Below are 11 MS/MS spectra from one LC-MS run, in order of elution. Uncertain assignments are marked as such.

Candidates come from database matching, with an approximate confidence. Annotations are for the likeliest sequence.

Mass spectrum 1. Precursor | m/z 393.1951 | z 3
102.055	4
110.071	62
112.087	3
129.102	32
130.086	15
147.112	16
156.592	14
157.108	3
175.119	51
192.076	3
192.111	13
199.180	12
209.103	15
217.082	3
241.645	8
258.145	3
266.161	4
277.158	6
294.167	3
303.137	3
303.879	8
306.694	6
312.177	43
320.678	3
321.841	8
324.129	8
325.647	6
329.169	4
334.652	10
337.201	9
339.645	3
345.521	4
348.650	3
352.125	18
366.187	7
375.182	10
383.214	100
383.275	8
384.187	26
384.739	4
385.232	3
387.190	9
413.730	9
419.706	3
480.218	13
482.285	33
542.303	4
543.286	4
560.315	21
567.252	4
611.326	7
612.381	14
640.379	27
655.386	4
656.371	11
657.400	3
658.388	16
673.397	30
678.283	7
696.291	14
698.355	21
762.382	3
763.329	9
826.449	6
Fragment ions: 175.12: y1 +R; 312.18: y2 +H; 156.59: y2++; 383.21: y3 +A; 192.11: y3++; 482.29: y4 +V; 241.65: y4++; 611.33: y5 +E; 698.36: y6 +S; 826.45: y7 +K; 413.73: y7++; 321.84: y8+++ +H; 345.52: y9+++ +A; 352.13: b3 +[Formyl]-DAH; 480.22: b4 +K; 567.25: b5 +S; 696.29: b6 +E; 348.65: b6++; 157.11: y1-H2O; 294.17: y2-H2O; 366.19: y3-NH3; 678.28: b6-H2O; 339.65: b6-H2O++; 324.13: a3; 387.19: parent-H2O+++; 209.10: int. AH; 217.08: int. SE; 266.16: int. HK; 102.06: imm. E; 110.07: imm. H; 112.09: imm. R-NH3
Likeliest peptide: [Formyl]-DAHKSEVAHR
Confidence: 90%

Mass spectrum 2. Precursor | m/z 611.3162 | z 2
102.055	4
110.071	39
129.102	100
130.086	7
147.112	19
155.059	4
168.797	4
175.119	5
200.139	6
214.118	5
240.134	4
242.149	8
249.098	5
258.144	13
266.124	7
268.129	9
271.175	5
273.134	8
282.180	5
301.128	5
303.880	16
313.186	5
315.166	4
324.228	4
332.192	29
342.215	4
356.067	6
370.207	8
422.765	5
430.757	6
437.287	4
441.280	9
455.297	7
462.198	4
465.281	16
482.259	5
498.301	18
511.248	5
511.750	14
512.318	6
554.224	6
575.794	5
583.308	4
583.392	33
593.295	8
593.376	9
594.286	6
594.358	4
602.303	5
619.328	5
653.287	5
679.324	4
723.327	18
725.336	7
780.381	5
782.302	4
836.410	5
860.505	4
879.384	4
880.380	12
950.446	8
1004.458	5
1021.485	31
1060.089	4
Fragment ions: 175.12: y1 +R; 594.29: y4 +KMC[Carbamidomethyl]; 723.33: y5 +E; 836.41: y6 +L; 950.45: y7 +N; 1021.49: y8 +A; 511.25: y8++; 200.14: b2 +AK; 271.18: b3 +A; 498.30: b5 +NL; 1004.46: y8-NH3; 602.30: parent-NH3++; 102.06: imm. E; 511.75: y8++ iso1
Likeliest peptide: AKANLEKMC[Carbamidomethyl]R isolated at M+1
Confidence: 99%

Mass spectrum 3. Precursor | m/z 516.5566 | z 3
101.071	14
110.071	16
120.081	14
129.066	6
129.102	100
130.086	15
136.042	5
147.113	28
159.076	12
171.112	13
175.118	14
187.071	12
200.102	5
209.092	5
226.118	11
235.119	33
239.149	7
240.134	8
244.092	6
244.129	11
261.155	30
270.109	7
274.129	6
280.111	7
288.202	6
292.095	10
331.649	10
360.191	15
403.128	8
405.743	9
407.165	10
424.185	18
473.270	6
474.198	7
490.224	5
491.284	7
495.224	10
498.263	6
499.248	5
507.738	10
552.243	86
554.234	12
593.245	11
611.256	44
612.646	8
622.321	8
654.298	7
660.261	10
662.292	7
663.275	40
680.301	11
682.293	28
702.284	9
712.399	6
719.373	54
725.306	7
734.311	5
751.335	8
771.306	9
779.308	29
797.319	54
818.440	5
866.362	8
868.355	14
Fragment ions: 147.11: y1 +K; 261.16: y2 +N; 424.19: y3 +M[Dioxidation]; 495.22: y4 +A; 552.24: y5 +G; 680.30: y6 +Q; 751.34: y7 +A; 866.36: y8 +D; 235.12: b2 +HP; 407.17: b4 +GD; 554.23: b5 +F; 611.26: b6 +G; 682.29: b7 +A; 797.32: b8 +D; 868.36: b9 +A; 129.10: y1-H2O; 130.09: y1-NH3; 244.13: y2-NH3; 663.28: y6-NH3; 734.31: y7-NH3; 274.13: b3-H2O; 593.25: b6-H2O; 779.31: b8-H2O; 654.30: a7; 129.07: int. GA; 159.08: int. AD-CO; 187.07: int. AD; 200.10: int. AQ; 244.09: int. GAD; 270.11: int. PGD; 292.10: int. GAM[Dioxidation]; 474.20: int. PGDFG; 101.07: imm. Q; 110.07: imm. H; 120.08: imm. F
Likeliest peptide: HPGDFGADAQGAM[Dioxidation]NK
Confidence: 90%

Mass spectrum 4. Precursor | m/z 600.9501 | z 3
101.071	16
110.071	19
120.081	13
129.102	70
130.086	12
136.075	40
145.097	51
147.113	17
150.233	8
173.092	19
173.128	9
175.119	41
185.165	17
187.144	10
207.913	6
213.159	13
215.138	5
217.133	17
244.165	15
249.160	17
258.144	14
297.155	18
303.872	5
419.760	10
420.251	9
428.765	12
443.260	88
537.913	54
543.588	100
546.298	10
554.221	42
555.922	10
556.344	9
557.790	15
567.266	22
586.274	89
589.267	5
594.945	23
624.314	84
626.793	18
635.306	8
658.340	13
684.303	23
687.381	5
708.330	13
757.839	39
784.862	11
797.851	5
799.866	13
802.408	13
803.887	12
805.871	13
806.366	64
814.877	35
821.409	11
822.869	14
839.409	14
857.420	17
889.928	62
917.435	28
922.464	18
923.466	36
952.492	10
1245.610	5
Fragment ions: 175.12: y1 +R; 857.42: y7; 624.31: y10++ +SRF; 814.88: y13++ +PFD[Cation:Na]; 543.59: y13+++; 567.27: y14+++ +A; 173.09: b2 +TA; 554.22: b5 +PFD[Cation:Na]; 839.41: y7-H2O; 684.30: y11-NH3++; 757.84: y12-NH3++; 805.87: y13-H2O++; 806.37: y13-NH3++; 145.10: a2; 594.95: parent-H2O+++; 101.07: imm. Q; 120.08: imm. F
Likeliest peptide: TAPFDSRFPNQNQTR, carrying a sodium ion in place of a proton (+21.982 Da) at an undetermined site
Confidence: 40%
Also possible: none of these 60%

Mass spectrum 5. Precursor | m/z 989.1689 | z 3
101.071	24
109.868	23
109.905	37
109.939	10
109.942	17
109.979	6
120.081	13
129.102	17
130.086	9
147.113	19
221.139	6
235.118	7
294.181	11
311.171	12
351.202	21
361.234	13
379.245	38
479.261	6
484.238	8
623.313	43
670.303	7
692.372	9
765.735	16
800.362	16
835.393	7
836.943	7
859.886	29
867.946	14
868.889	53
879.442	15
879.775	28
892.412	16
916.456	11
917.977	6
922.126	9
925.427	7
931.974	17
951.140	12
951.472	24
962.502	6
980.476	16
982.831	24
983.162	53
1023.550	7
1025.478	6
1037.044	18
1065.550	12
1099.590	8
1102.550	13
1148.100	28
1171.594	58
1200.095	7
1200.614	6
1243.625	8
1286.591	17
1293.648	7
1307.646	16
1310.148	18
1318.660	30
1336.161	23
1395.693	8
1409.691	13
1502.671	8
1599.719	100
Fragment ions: 147.11: y1 +K; 294.18: y2 +F; 351.20: y3 +G; 479.26: y4 +Q; 623.31: y6 +GS; 835.39: y8 +PD; 892.41: y9 +G; 1102.55: y11 +PL; 962.50: y18++; 1148.10: y21++ +SRQ; 1318.66: y24++ +PED; 879.44: y24+++; 922.13: y25+++ +Q; 951.14: y26+++ +S; 670.30: b6; 867.95: b15++; 931.97: b16++ +Q; 1037.04: b18++ +PL; 1065.55: b19++ +G; 1171.59: b21++ +PD; 1200.10: b22++ +G; 1243.63: b23++ +S; 1307.65: b24++ +Q; 1336.16: b25++ +G; 1409.69: b26++ +F; 129.10: y1-H2O; 130.09: y1-NH3; 1310.15: y24-NH3++; 311.17: b3-H2O; 982.83: parent-H2O+++; 983.16: parent-NH3+++; 101.07: imm. Q; 120.08: imm. F; 879.78: y24+++ iso1; 951.47: y26+++ iso1
Likeliest peptide: ISQPEDSRQPNNVIRQPLGPDGSQGFK isolated at M+1
Confidence: 99%

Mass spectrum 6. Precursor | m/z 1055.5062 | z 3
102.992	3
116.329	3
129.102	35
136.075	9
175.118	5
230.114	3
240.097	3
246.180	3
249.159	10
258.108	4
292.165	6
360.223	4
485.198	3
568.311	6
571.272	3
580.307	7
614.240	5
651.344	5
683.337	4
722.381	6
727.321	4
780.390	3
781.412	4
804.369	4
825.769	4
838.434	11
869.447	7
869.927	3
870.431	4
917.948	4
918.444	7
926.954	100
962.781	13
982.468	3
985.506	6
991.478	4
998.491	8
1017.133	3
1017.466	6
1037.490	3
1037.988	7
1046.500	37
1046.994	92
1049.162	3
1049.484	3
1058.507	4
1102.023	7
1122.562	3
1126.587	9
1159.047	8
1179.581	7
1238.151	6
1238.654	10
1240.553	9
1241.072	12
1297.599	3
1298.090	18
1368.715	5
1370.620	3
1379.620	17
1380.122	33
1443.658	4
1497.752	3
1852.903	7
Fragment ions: 175.12: y1 +R; 571.27: y4 +HC[Carbamidomethyl]V; 781.41: y6 +PI; 838.43: y7 +G; 985.51: y8 +F; 1122.56: y9 +H; 1179.58: y10 +G; 1159.05: y20++; 1240.55: y21++ +Y; 1298.09: y22++ +D; 1379.62: y23++ +Y; 1443.66: y24++ +K; 962.78: y24+++; 1017.13: y25+++ +Y; 568.31: b4; 683.34: b5 +D; 1049.48: y18-NH3++; 1370.62: y23-H2O++; 249.16: a2; 136.08: imm. Y; 1017.47: y25+++ iso1; 1380.12: y23++ iso1
Likeliest peptide: LYKYDYN[Deamidated]SGEELESYKGHFGPIHC[Carbamidomethyl]VR isolated at M+2
Confidence: 90%

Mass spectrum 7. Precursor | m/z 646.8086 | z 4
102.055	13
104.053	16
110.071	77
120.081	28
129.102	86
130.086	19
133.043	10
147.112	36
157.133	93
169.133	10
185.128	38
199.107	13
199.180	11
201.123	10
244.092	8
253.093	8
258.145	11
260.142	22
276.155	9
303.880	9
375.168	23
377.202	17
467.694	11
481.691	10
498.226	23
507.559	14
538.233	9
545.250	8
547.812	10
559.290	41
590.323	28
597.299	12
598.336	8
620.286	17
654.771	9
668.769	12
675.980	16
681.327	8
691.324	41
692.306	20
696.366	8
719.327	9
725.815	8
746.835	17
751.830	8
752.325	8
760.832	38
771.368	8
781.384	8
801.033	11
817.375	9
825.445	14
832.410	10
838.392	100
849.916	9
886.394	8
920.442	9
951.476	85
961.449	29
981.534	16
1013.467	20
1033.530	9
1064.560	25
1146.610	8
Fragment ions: 147.11: y1 +K; 276.16: y2 +E; 377.20: y3 +T; 620.29: y5 +N[Deamidated]Q; 691.32: y6 +A; 838.39: y7 +F; 951.48: y8 +L; 1064.56: y9 +L; 681.33: y11++ +C[Carbamidomethyl]H; 781.38: y13++ +TV; 849.92: y14++ +H; 1013.47: y17++ +PDD; 675.98: y17+++; 185.13: b2 +AI; 559.29: b5 +MKD; 771.37: b7 +PD; 886.39: b8 +D; 692.31: b12++; 760.83: b13++ +H; 507.56: b13+++; 817.38: b14++ +L; 545.25: b14+++; 129.10: y1-H2O; 130.09: y1-NH3; 258.15: y2-H2O; 751.83: b13-H2O++; 752.33: b13-NH3++; 157.13: a2; 201.12: int. TV; 244.09: int. N[Deamidated]Q; 253.09: int. DH; 260.14: int. MK; 375.17: int. MKD; 102.06: imm. E; 104.05: imm. M; 110.07: imm. H; 120.08: imm. F; 133.04: imm. C(cam)
Likeliest peptide: AIMKDPDDHTVC[Carbamidomethyl]HLLFAN[Deamidated]QTEK
Confidence: 50%
Also possible: AIMKDPDDHTVC[Carbamidomethyl]HLLFANQ[Deamidated]TEK 45%
The site of the modification is ambiguous.

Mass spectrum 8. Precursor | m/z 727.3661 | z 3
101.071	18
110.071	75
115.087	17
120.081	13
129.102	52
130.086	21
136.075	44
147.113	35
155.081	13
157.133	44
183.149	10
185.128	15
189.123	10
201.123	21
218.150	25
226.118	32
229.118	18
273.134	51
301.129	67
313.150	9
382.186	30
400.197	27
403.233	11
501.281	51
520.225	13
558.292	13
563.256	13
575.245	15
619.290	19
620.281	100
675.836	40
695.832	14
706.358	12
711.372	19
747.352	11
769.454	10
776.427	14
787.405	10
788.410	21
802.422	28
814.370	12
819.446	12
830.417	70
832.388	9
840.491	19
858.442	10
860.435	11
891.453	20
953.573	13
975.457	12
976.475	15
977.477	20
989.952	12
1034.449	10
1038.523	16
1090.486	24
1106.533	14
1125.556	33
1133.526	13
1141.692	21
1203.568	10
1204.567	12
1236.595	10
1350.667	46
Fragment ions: 147.11: y1 +K; 218.15: y2 +A; 776.43: y6; 891.45: y7 +D; 1038.52: y8 +F; 1125.56: y9 +S; 1350.67: y11 +PQ; 675.84: y11++; 301.13: b2 +HY; 400.20: b3 +V; 563.26: b4 +Y; 620.28: b5 +G; 830.42: b7 +PL; 129.10: y1-H2O; 130.09: y1-NH3; 201.12: y2-NH3; 501.28: y4-H2O; 1236.60: y10-NH3; 382.19: b3-H2O; 273.13: a2; 802.42: a7; 155.08: int. GP; 226.12: int. PQ; 313.15: int. PQS; 575.25: int. DKEW[Oxidation]; 101.07: imm. Q; 110.07: imm. H; 120.08: imm. F; 136.08: imm. Y
Likeliest peptide: HYVYGPLPQSFDKEW[Oxidation]VAK
Confidence: 70%
Also possible: none of these 30%

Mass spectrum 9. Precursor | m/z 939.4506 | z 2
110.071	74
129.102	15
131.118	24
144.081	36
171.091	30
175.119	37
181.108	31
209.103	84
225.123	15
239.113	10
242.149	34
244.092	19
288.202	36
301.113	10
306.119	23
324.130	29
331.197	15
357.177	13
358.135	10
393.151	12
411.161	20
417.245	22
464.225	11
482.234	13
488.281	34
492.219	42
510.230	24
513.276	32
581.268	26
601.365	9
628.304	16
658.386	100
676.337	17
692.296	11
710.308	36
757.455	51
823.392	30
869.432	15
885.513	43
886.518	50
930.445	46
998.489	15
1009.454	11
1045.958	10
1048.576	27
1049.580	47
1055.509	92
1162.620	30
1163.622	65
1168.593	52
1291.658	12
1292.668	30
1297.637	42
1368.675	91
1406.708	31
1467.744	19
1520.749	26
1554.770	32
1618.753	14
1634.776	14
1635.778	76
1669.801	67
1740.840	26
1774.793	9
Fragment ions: 175.12: y1 +R; 513.28: y4 +N[Ammonia-loss]LQ; 628.30: y5 +D; 998.49: y8 +EQI; 1055.51: y9 +G; 1168.59: y10 +L; 1297.64: y11 +E; 1368.68: y12 +A; 1467.74: y13 +V; 1554.77: y14 +S; 1669.80: y15 +D; 1740.84: y16 +A; 209.10: b2 +HA; 324.13: b3 +D; 411.16: b4 +S; 510.23: b5 +V; 581.27: b6 +A; 710.31: b7 +E; 823.39: b8 +L; 1009.45: b10 +GE; 306.12: b3-H2O; 393.15: b4-H2O; 492.22: b5-H2O; 692.30: b7-H2O; 181.11: a2; 482.23: a5; 930.45: parent-H2O++; 242.15: int. QI; 357.18: int. QID; 110.07: imm. H
Likeliest peptide: HADSVAELGEQIDN[Ammonia-loss]LQR
Confidence: 50%
Also possible: HADSVAELGEQIDNLQ[Ammonia-loss]R 20%; none of these 30%
The site of the modification is ambiguous.

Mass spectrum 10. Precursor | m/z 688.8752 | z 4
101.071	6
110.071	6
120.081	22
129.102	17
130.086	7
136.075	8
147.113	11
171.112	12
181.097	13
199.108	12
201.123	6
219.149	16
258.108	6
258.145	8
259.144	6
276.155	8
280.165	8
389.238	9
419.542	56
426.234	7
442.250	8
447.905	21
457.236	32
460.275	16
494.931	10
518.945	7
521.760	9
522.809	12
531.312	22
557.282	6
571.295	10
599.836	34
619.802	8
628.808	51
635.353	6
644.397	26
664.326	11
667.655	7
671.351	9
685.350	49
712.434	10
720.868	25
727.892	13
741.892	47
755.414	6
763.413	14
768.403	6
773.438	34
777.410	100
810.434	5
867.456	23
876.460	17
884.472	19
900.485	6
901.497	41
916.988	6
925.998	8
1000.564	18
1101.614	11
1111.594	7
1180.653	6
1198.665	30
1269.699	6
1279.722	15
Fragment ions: 147.11: y1 +K; 276.16: y2 +E; 389.24: y3 +L; 460.28: y4 +A; 531.31: y5 +A; 644.40: y6 +L; 773.44: y7 +E; 901.50: y8 +Q; 1000.56: y9 +V; 1101.61: y10 +T; 1198.67: y11 +P; 599.84: y11++; 1269.70: y12 +A; 635.35: y12++; 557.28: b7; 521.76: b11++; 571.30: b12++ +V; 628.81: b13++ +D; 419.54: b13+++; 685.35: b14++ +I; 457.24: b14+++; 741.89: b15++ +L; 494.93: b15+++; 777.41: b16++ +A; 876.46: b18++ +PT; 926.00: b19++ +V; 129.10: y1-H2O; 130.09: y1-NH3; 258.15: y2-H2O; 884.47: y8-NH3; 442.25: y8-H2O++; 1180.65: y11-H2O; 619.80: b13-H2O++; 768.40: b16-H2O++; 867.46: b18-H2O++; 916.99: b19-H2O++; 171.11: int. PT-CO; 181.10: int. PT-H2O; 199.11: int. PT; 201.12: int. TV; 258.11: int. QE; 426.23: int. PTVQ; 101.07: imm. Q; 110.07: imm. H; 136.08: imm. Y
Likeliest peptide: RAAGGGSYKGHVDILAPTVQELAALEK isolated at M+1
Confidence: 99%

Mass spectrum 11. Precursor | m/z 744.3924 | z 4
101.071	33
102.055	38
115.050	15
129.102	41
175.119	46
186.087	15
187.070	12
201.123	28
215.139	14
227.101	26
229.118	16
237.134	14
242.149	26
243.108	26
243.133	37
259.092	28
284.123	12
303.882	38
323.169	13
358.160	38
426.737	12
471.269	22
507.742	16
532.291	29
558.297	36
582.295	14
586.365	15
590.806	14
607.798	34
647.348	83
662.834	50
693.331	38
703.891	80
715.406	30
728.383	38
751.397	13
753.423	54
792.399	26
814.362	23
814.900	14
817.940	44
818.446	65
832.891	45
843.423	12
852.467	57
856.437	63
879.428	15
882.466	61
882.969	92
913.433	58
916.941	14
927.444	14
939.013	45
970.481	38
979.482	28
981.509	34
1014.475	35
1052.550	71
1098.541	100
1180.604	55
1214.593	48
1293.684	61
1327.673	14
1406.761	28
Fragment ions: 175.12: y1 +R; 586.37: y5; 715.41: y6 +E; 852.47: y7 +H; 426.74: y7++; 981.51: y8 +E; 1052.55: y9 +A; 1180.60: y10 +Q; 590.81: y10++; 1293.68: y11 +L; 647.35: y11++; 1406.76: y12 +I; 703.89: y12++; 753.42: y13++ +V; 817.94: y14++ +E; 882.47: y15++ +E; 939.01: y16++ +L; 728.38: b6; 856.44: b7 +Q; 970.48: b9 +GG; 1098.54: b10 +Q; 582.30: y10-NH3++; 115.05: int. GG; 186.09: int. QG; 201.12: int. EV-CO; 215.14: int. LE-CO; 229.12: int. EV; 242.15: int. LQ; 243.11: int. QGG; 243.13: int. LE; 259.09: int. EE; 358.16: int. LED; 101.07: imm. Q; 102.06: imm. E; 818.45: y14++ iso1; 882.97: y15++ iso1
Likeliest peptide: KLEDQ[Deamidated]LQGGQLEEVILQAEHELNLAR
Confidence: 85%
Also possible: KLEDQLQ[Deamidated]GGQLEEVILQAEHELNLAR 5%
The site of the modification is ambiguous.

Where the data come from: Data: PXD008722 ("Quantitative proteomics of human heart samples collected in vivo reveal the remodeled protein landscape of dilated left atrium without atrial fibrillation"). Organism(s): Homo sapiens. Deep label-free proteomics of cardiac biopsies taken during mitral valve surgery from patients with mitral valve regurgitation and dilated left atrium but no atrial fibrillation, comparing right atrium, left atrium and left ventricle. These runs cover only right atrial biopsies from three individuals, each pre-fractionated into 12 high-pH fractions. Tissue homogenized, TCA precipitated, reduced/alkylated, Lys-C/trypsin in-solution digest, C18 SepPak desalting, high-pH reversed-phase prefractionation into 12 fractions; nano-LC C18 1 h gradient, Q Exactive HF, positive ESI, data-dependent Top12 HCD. Sample conditions: material: right atrium biopsy; clinical group: mitral valve regurgitation; fraction: 2. Peptides were generated by digestion with trypsin. Fragmentation technique: HCD.